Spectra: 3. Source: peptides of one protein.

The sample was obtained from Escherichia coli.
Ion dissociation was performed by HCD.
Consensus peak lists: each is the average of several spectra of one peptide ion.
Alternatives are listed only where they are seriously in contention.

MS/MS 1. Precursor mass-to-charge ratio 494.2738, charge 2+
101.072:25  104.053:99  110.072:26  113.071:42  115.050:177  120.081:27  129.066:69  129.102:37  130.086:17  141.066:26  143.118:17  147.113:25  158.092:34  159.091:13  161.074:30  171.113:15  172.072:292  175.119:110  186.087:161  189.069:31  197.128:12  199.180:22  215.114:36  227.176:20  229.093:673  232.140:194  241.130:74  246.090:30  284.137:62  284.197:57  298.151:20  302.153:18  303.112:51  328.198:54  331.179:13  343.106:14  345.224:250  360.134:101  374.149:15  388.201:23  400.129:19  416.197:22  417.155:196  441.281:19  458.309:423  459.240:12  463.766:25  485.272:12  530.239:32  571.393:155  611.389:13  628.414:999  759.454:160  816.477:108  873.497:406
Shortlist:
* (+43.01)-AGGMGLILGR (very strong)
Fragment annotation:
175.119,y1
232.140,y2
345.224,y3
458.309,y4
571.393,y5
628.414,y6
759.454,y7
816.477,y8
873.497,y9
115.050,b1
172.072,b2
229.093,b3
360.134,b4
417.155,b5
530.239,b6
158.092,y1-NH3
215.114,y2-NH3
328.198,y3-NH3
441.281,y4-NH3
611.389,y6-NH3
485.272,parent-H2O²⁺
143.118,internal-GL-CO
161.074,internal-GM-CO
171.113,internal-GL
189.069,internal-GM
199.180,internal-LI-CO
227.176,internal-LI
246.090,internal-GGM
284.197,internal-GLI
302.153,internal-MGL
303.112,internal-GGMG
104.053,M immonium

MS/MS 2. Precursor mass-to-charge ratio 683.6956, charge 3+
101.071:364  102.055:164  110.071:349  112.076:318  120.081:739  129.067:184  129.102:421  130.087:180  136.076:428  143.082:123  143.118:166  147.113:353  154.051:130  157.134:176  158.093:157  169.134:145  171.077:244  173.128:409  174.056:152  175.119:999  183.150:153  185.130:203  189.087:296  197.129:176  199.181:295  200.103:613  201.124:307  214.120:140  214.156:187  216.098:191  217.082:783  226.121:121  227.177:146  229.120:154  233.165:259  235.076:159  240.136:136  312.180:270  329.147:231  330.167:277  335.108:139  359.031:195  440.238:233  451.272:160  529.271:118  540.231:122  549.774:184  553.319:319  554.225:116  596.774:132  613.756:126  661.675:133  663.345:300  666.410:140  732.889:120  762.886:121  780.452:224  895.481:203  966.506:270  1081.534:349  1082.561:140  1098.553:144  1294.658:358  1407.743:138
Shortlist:
* TDIAQLLGK(+27.99)DADNLLQHR (very strong)
Fragment annotation:
175.119,y1
312.180,y2
440.238,y3
553.319,y4
666.410,y5
780.452,y6
895.481,y7
966.506,y8
1081.534,y9
1294.658,y11
1407.743,y12
217.082,b2
330.167,b3
529.271,b5
158.093,y1-NH3
189.087,a2
329.147,internal-GK(+27.99)D
101.071,Q immonium
110.071,H immonium

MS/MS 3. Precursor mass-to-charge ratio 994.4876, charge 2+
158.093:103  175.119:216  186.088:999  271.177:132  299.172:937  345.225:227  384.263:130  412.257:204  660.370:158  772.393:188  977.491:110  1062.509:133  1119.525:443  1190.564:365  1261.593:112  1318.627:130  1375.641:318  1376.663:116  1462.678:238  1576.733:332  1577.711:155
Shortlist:
* (+57.02)-AGLINSGGAAGGETDLSDAVR (very strong)
Fragment annotation:
175.119,y1
345.225,y3
660.370,y6
1062.509,y10
1119.525,y11
1190.564,y12
1318.627,y14
1375.641,y15
1462.678,y16
1576.733,y17
186.088,b2
299.172,b3
412.257,b4
158.093,a2
271.177,a3
384.263,a4
1376.663,y15 13C
1577.711,y17 13C

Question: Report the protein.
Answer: Fructose-bisphosphate aldolase class 1 (fbaB, P0A991).

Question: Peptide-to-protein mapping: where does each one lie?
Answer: TDIAQLLGKDADNLLQHR (2-19), AGLINSGGAAGGETDLSDAVR (284-304), AGGMGLILGR (312-321).

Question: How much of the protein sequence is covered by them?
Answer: 49 of its 350 residues (14%).